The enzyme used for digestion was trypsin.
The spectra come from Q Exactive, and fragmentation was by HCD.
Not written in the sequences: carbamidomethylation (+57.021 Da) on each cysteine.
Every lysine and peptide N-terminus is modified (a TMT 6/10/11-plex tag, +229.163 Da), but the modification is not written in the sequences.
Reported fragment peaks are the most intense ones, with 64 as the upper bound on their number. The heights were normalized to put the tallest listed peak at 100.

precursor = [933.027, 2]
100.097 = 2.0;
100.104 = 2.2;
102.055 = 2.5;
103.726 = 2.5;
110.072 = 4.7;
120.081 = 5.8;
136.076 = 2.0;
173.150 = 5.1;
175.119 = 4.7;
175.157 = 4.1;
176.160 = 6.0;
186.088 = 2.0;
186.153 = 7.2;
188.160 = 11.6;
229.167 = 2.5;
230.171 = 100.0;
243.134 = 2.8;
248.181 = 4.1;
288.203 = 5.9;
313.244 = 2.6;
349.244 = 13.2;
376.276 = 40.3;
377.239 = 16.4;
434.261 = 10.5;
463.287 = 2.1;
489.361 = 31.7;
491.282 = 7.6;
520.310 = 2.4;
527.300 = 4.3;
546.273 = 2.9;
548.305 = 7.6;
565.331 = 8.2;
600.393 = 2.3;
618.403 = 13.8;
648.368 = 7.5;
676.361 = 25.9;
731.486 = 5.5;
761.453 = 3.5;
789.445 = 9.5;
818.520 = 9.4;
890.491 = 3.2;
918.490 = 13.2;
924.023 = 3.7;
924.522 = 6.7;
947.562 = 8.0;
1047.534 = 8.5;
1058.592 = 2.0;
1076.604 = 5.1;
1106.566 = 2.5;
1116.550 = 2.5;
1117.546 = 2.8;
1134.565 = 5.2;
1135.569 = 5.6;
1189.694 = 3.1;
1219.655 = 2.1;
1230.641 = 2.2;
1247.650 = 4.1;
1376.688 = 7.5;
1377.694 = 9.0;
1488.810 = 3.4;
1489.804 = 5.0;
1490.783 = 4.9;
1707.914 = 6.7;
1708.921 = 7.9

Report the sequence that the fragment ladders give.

Precursor at m/z 933.027 and 2+, hence neutral mass 1864.039 Da.

y series, read from the C-terminus, beginning at water plus a proton (19.018):
y1 376.276: +357.258 = K(+229.16)
y2 489.361: +113.085 = L/I
y3 618.403: +129.042 = E
y4 731.486: +113.083 = L/I
y5 818.520: +87.034 = S
y6 947.562: +129.042 = E
y7 1076.604: +129.042 = E
y8 1189.694: +113.090 = L/I
y(n) 1488.810: +299.116 = an unread stretch
Step from the last y ion to MH+: 376.24 = F with the terminal +229.16

From the N-terminus, the b series, with one proton (1.007) as its origin:
b1 377.239: +376.232 = F with the terminal +229.16
b2 434.261: +57.022 = G
b3 491.282: +57.021 = G
b4 548.305: +57.023 = G
b5 676.361: +128.056 = Q
b6 789.445: +113.084 = L/I
b7 918.490: +129.045 = E
b8 1047.534: +129.044 = E
b9 1134.565: +87.031 = S
b10 1247.650: +113.085 = L/I
b11 1376.688: +129.038 = E
Step from the last b ion to MH+ less water: 470.35 = tentatively K(+229.16) + L/I, order unknown

So the match is FGGGQLEESLELK, and its mass works out to 1864.035 Da. Note that the steps do not separate L from I.

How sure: 99%
Annotated peaks: 102.055: Imm-E, 120.081: Imm-F, 186.088: GQ internal, 230.171: intact tag, 243.134: LE internal, 349.244: a1, 376.276: y1, 377.239: b1, 434.261: b2, 463.287: a3, 489.361: y2, 491.282: b3, 520.310: a4, 548.305: b4, 600.393: y3-18, 618.403: y3, 648.368: a5, 676.361: b5, 731.486: y4, 761.453: a6, 789.445: b6, 818.520: y5, 890.491: a7, 918.490: b7, 924.023: precursor-18^2+, 924.522: precursor-18^2+ 13C, 947.562: y6, 1047.534: b8, 1058.592: y7-18, 1076.604: y7, 1106.566: a9, 1116.550: b9-18, 1117.546: b9-17, 1134.565: b9, 1135.569: b9 13C, 1189.694: y8, 1219.655: a10, 1247.650: b10, 1376.688: b11, 1377.694: b11 13C, 1488.810: y12, 1489.804: y12 13C